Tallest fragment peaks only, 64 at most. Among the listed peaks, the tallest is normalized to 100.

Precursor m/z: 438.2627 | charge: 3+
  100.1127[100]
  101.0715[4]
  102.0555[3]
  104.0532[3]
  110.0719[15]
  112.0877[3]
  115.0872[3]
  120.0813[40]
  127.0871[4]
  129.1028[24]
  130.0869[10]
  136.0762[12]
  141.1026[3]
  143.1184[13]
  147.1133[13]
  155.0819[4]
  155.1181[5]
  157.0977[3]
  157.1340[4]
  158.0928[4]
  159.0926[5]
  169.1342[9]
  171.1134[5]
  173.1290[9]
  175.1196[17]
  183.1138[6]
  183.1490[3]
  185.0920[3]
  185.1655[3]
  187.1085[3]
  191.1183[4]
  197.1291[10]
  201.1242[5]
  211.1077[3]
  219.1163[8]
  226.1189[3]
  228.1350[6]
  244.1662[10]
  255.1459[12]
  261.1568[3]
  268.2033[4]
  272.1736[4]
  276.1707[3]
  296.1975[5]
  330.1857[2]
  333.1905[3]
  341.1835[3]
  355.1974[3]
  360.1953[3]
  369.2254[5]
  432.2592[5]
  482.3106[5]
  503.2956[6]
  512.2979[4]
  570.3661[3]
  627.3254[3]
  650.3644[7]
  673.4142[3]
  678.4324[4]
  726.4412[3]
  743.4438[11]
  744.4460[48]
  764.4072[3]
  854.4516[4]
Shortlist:
- FKSPSVPVVQPK, 90%
Modified residues: none; Elemental formula: C62H101N15O16; Calculated monoisotopic mass: 1311.7551 Da; Share of listed intensity explained: 21%; Bond coverage: 4 of 11; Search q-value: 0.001; Organism: Cavia porcellus
Interpreted peaks:
  100.1127[100] (none)
  101.0715[4] (imm. Q)
  102.0555[3] (none)
  104.0532[3] (none)
  110.0719[15] (none)
  112.0877[3] (none)
  115.0872[3] (none)
  120.0813[40] (imm. F)
  127.0871[4] (none)
  129.1028[24] (y1-H2O)
  130.0869[10] (y1-NH3)
  136.0762[12] (none)
  141.1026[3] (none)
  143.1184[13] (none)
  147.1133[13] (y1)
  155.0819[4] (none)
  155.1181[5] (none)
  157.0977[3] (none)
  157.1340[4] (none)
  158.0928[4] (none)
  159.0926[5] (none)
  169.1342[9] (none)
  171.1134[5] (none)
  173.1290[9] (none)
  175.1196[17] (none)
  183.1138[6] (none)
  183.1490[3] (none)
  185.0920[3] (none)
  185.1655[3] (none)
  187.1085[3] (none)
  191.1183[4] (none)
  197.1291[10] (none)
  201.1242[5] (none)
  211.1077[3] (none)
  219.1163[8] (none)
  226.1189[3] (none)
  228.1350[6] (none)
  244.1662[10] (y2)
  255.1459[12] (none)
  261.1568[3] (none)
  268.2033[4] (none)
  272.1736[4] (none)
  276.1707[3] (b2)
  296.1975[5] (none)
  330.1857[2] (none)
  333.1905[3] (none)
  341.1835[3] (none)
  355.1974[3] (y3-NH3)
  360.1953[3] (none)
  369.2254[5] (none)
  432.2592[5] (prec-H2O^3+)
  482.3106[5] (none)
  503.2956[6] (none)
  512.2979[4] (none)
  570.3661[3] (y5)
  627.3254[3] (none)
  650.3644[7] (none)
  673.4142[3] (none)
  678.4324[4] (none)
  726.4412[3] (none)
  743.4438[11] (none)
  744.4460[48] (none)
  764.4072[3] (none)
  854.4516[4] (none)
Probably co-isolated: LNFAVASR, charge 2, m/z 439.25; its peaks: y1 175.1196, b2 228.1350, y3 333.1905, y5 503.2956, y6 650.3644, y7 764.4072

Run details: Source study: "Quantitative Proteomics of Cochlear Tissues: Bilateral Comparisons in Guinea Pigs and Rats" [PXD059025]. Species listed for the study: Rattus norvegicus and Cavia porcellus. Experimental condition: run type: fraction series; material: cochlea (whole tissue); health: healthy; extract: SDS-PAGE in-gel trypsin digest; fraction: gel slice 4. Proteolysis: trypsin. Data were collected with HCD fragmentation on Q Exactive.